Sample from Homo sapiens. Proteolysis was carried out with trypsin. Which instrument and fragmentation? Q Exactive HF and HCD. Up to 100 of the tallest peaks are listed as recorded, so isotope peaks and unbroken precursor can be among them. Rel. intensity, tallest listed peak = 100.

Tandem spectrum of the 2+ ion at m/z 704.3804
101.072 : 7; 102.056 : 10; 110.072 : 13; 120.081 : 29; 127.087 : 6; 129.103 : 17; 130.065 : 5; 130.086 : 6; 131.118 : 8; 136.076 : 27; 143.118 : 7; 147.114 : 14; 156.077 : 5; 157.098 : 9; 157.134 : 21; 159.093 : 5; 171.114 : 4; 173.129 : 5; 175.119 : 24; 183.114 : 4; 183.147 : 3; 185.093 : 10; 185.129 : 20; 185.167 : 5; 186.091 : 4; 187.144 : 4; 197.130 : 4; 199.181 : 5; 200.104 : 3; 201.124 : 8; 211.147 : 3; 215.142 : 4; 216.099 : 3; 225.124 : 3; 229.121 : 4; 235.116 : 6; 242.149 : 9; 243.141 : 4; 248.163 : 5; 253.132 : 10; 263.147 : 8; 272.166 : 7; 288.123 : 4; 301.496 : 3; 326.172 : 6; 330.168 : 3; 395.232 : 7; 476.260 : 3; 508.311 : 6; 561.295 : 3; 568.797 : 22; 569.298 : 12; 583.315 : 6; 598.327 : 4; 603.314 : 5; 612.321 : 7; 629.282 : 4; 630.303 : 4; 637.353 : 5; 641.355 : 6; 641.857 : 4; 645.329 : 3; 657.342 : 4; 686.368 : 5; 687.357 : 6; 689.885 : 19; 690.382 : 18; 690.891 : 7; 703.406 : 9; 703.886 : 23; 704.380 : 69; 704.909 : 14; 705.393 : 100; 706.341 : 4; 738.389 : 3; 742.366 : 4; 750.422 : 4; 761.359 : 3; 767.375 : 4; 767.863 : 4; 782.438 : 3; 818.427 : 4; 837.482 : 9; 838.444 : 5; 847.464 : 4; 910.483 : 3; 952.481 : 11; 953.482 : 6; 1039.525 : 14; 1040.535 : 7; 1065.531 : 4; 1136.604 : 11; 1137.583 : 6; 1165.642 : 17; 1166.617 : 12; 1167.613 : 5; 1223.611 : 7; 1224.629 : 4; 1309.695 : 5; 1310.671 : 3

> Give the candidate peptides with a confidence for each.
ALSPSDSLEIFTK - 99%

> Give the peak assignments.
{"704.380": "prec++", "120.081": "imm F", "568.797": "y10++", "157.134": "a2", "185.129": "b2", "129.103": "y1-H2O", "1039.525": "y9", "147.114": "y1", "569.298": "y10++ isotope", "1136.604": "y10", "952.481": "y8", "102.056": "imm E", "837.482": "y7", "272.166": "b3", "1040.535": "y9 isotope", "395.232": "y3", "612.321": "y11++", "1223.611": "y11", "508.311": "y4", "953.482": "y8 isotope", "130.086": "y1-NH3", "637.353": "y5", "603.314": "y11-H2O++", "248.163": "y2", "629.282": "int PSDSLE", "330.168": "int SLE"}